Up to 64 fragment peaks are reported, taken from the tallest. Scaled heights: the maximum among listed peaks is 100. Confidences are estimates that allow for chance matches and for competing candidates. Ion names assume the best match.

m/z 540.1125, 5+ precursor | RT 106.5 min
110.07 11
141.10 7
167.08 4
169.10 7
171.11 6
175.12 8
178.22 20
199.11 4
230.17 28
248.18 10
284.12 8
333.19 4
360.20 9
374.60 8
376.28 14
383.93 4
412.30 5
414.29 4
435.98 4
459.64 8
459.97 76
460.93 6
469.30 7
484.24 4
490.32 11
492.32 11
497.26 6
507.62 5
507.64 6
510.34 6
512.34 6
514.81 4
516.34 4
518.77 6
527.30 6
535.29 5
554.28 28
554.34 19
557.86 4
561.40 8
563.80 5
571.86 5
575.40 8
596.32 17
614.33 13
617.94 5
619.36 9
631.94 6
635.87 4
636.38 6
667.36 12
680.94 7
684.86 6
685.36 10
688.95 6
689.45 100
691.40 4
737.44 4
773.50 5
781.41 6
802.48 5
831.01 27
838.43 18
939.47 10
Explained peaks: 175.12 -> y(1)+ | 360.20 -> y(3)+ | 497.26 -> y(4)+ | 554.28 -> y(5)+ | 667.36 -> y(6)+ | 781.41 -> y(7)+ | 838.43 -> y(8)+ | 939.47 -> y(9)+ | 518.77 -> y(10)++ | 575.40 -> b(6)++ | 383.93 -> b(6)+++ | 631.94 -> b(7)++ | 689.45 -> b(8)++ | 459.97 -> b(8)+++ | 492.32 -> b(9)+++ | 773.50 -> b(10)++ | 831.01 -> b(11)++ | 554.34 -> b(11)+++ | 510.34 -> b(5)-NH3++ | 680.94 -> b(8)-NH3++ | 141.10 -> int(PA-CO) | 169.10 -> int(PA) | 171.11 -> int(LG) | 199.11 -> int(PT) | 284.12 -> int(DPA) | 110.07 -> imm H | 230.17 -> intact tag
Candidates:
1. (tmt)-K(tmt)PRPVILDPADPTGNLGHNAR, probability 0.99
Formula: C113[13C]8H200N34[15N]2O33
Error: -1.0 ppm
Explained intensity: 63%
Backbone bonds with an ion: 14 of 20
Protein: 2'-5'-oligoadenylate synthase 3 (Oas3, Q8VI93)
Protein positions: 1084-1104
Species: Mus musculus
Precursor neutral mass: 2695.526 Da
Order taken from the database: K1-I6, N19-A20

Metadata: Sample species: Mus musculus. Recorded for this sample: strain: mouse embryonic fibroblasts; material: cells; medium: 25 mM glucose medium; extract: Fe-NTA phosphopeptide enrichment; mixed genotypes: IRE1 knockout and IRE1 knockout with IRE1-HA re-expression. Proteolysis was carried out with trypsin. The instrument was Orbitrap Fusion Lumos, and the fragmentation method was HCD.